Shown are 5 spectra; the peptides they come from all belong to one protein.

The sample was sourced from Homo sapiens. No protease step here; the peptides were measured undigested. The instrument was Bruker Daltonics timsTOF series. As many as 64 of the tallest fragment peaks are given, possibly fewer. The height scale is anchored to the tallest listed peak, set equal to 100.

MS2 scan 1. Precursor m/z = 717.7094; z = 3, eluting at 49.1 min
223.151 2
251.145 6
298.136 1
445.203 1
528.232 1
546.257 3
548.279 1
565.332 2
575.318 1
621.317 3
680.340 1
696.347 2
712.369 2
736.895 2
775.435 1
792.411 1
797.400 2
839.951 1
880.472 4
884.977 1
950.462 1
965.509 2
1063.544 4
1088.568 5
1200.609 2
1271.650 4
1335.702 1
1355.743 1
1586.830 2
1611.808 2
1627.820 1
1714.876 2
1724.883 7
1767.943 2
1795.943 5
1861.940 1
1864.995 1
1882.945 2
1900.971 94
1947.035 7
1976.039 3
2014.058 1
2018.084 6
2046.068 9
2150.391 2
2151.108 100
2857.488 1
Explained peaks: y5 = 565.332, y8 = 880.472, y10 = 1088.568, y13 = 1355.743, y18 = 1900.971, y19 = 2014.058, b2 = 251.145, b5 = 548.279, b10 = 1063.544, b11 = 1200.609, b12 = 1271.650, b16 = 1714.876, b17 = 1861.940, b19 = 2046.068, y7-18 = 775.435, y12-17^2+ = 621.317, y18-18 = 1882.945, a2 = 223.151, a19 = 2018.084, parent = 2151.108, internal PAE = 298.136, internal PAEF = 445.203, internal PAEFT = 546.257
Potential peptides:
1. HLPAEFTPAVHASLDKFLAS 99%

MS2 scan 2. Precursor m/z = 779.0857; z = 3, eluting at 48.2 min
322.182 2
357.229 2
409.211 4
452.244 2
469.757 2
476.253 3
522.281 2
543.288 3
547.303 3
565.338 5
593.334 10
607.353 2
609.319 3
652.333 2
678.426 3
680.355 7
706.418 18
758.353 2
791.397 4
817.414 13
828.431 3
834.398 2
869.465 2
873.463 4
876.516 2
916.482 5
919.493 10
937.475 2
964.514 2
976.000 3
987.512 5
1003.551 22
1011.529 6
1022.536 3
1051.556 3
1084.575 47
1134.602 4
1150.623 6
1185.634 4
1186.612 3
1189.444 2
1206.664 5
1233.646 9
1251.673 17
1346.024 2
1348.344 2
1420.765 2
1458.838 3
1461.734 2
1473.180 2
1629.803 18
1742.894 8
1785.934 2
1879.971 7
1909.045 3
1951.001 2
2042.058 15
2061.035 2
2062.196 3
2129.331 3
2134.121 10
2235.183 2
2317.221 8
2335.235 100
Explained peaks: y3 = 409.211, y4 = 522.281, y5 = 609.319, y6 = 680.355, y7 = 817.414, y8 = 916.482, y9 = 987.512, y10 = 1084.575, y11 = 1185.634, y13 = 1461.734, y15 = 1629.803, y16 = 1742.894, y17 = 1879.971, y18 = 1951.001, y18^2+ = 976.000, y19^2+ = 1011.529, b6 = 593.334, b7 = 706.418, b10 = 1003.551, b11 = 1150.623, b12 = 1251.673, b16^2+ = 828.431, b20 = 2042.058, y14-17^2+ = 758.353, b12-18 = 1233.646, b19-18 = 1909.045, a6 = 565.338, a7 = 678.426, parent = 2335.235, internal AHL = 322.182, internal PAVHA = 476.253
Potential peptides:
1. VTLAAHLPAEFTPAVHASLDKF 99%

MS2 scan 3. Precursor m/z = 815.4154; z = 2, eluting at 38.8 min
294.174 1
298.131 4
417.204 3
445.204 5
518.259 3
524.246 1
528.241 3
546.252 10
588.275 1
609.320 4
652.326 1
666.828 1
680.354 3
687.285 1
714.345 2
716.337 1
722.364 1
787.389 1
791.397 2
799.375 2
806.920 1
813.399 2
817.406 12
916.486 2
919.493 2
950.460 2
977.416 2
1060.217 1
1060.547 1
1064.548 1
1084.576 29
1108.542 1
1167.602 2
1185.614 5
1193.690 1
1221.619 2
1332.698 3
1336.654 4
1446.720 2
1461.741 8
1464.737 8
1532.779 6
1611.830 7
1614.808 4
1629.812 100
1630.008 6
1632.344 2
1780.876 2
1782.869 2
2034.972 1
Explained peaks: y2 = 294.174, y5 = 609.320, y6 = 680.354, y7 = 817.406, y8 = 916.486, y10 = 1084.576, y11 = 1185.614, y12 = 1332.698, y12^2+ = 666.828, y13 = 1461.741, y14 = 1532.779, b3 = 298.131, b4 = 445.204, b5 = 546.252, b7 = 714.345, b8 = 813.399, b9 = 950.460, b11 = 1108.542, b12 = 1221.619, b13 = 1336.654, b14 = 1464.737, y7-18 = 799.375, y11-18 = 1167.602, y13-18^2+ = 722.364, b5-18 = 528.241, b14-18 = 1446.720, a4 = 417.204, a5 = 518.259, parent-17^2+ = 806.920, parent = 1629.812
Potential peptides:
1. PAEFTPAVHASLDKF 99%

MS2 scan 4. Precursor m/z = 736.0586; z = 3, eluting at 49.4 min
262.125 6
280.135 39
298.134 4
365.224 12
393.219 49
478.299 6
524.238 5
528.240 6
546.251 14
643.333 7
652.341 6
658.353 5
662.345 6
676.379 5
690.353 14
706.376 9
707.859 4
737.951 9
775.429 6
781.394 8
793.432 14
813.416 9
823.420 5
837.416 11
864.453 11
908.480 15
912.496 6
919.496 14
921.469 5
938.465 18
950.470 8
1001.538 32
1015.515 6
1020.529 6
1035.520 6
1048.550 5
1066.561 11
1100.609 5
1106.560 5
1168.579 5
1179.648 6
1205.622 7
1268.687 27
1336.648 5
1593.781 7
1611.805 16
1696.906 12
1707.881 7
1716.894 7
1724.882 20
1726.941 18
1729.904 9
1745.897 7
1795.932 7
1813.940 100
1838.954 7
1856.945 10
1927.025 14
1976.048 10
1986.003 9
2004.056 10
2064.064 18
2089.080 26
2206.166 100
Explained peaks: y4 = 478.299, y7 = 793.432, y8 = 864.453, y9 = 1001.538, y10 = 1100.609, y12 = 1268.687, y15^2+ = 823.420, y16 = 1716.894, y17 = 1813.940, y18 = 1927.025, y19 = 2064.064, b3 = 280.135, b4 = 393.219, b7 = 690.353, b8 = 837.416, b9 = 938.465, b10 = 1035.520, b11 = 1106.560, b12 = 1205.622, b18 = 1856.945, b19 = 2004.056, y7-18 = 775.429, y13-18^2+ = 676.379, y17-18 = 1795.932, b3-18 = 262.125, b18-18 = 1838.954, b19-18 = 1986.003, a4 = 365.224, a19 = 1976.048, parent = 2206.166, internal PAE = 298.134, internal PAEFT = 546.251
Potential peptides:
1. AAHLPAEFTPAVHASLDKFLA 99%

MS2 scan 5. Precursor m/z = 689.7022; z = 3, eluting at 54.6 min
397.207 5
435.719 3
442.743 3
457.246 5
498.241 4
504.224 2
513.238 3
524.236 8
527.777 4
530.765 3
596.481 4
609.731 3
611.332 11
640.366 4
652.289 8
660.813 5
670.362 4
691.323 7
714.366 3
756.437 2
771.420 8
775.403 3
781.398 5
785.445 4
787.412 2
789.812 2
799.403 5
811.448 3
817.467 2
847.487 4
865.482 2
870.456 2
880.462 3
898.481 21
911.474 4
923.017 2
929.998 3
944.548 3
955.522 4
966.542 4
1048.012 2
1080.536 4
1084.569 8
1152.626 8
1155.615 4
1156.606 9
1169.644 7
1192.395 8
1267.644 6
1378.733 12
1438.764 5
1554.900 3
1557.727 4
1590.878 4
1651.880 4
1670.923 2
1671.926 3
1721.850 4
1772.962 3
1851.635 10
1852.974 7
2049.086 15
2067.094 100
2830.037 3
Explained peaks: y3 = 397.207, y4 = 498.241, y5 = 611.332, y7 = 811.448, y8 = 898.481, y10 = 1084.569, y11 = 1155.615, y17^2+ = 929.998, b5 = 524.236, b7 = 799.403, b11 = 1169.644, b15^2+ = 785.445, b16 = 1670.923, y8-18 = 880.462, b7-18 = 781.398, b11-17 = 1152.626, b13-18^2+ = 670.362, b14-18 = 1438.764, b17-18^2+ = 870.456, parent = 2067.094, b16 iso1 = 1671.926
Potential peptides:
1. HASLDKFLASVSTVLTSKY 99%

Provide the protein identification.
Hemoglobin subunit alpha (HBA1, P69905).

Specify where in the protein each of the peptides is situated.
VTLAAHLPAEFTPAVHASLDKF (108-129), AAHLPAEFTPAVHASLDKFLA (111-131), HLPAEFTPAVHASLDKFLAS (113-132), PAEFTPAVHASLDKF (115-129), HASLDKFLASVSTVLTSKY (123-141).

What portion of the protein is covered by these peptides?
Together they cover 34 out of 142 residues (24%).